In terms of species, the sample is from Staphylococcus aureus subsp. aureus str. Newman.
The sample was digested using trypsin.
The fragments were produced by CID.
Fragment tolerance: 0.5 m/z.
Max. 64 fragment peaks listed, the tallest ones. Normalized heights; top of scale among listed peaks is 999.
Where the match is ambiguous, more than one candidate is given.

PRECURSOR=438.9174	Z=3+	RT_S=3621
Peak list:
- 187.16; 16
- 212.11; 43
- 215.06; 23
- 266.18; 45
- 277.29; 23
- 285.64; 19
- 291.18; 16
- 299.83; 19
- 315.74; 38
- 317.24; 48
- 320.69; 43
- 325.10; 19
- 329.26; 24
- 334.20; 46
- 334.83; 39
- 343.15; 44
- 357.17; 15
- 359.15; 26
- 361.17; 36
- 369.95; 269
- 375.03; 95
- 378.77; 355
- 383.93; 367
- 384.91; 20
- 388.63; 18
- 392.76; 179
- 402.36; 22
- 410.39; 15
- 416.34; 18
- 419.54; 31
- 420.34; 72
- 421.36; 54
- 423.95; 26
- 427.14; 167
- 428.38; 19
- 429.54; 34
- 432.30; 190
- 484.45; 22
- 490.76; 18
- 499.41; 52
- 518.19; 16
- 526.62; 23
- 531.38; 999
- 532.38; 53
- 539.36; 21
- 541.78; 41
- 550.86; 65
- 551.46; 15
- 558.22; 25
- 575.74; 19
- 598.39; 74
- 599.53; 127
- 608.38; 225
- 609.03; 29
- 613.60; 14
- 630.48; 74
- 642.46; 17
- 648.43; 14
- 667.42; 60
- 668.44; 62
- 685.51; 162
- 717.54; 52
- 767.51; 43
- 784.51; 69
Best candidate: VDRLNSVVDAVK
Certainty: 99%
PTMs: none
Calculated mass: 1313.7303 Da
Intensity explained: 57%
Backbone bonds with an ion: 8 of 11
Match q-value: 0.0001
From protein: UPF0478 protein SAV1739 (SAV1739, Q99TC5)
Protein's organism: Staphylococcus aureus
What each peak is: {"y5": 531.38, "b7-18^2": 383.93, "y11^2": 608.38, "y4": 432.30, "b7^2": 392.76, "b6": 685.51, "y11-18^2": 599.53, "y6": 630.48, "b5": 598.39, "b7": 784.51, "y10^2": 550.86, "b6-18": 667.42, "y5 iso1": 532.38, "y7": 717.54, "y3": 317.24, "y6^2": 315.74, "b4": 484.45}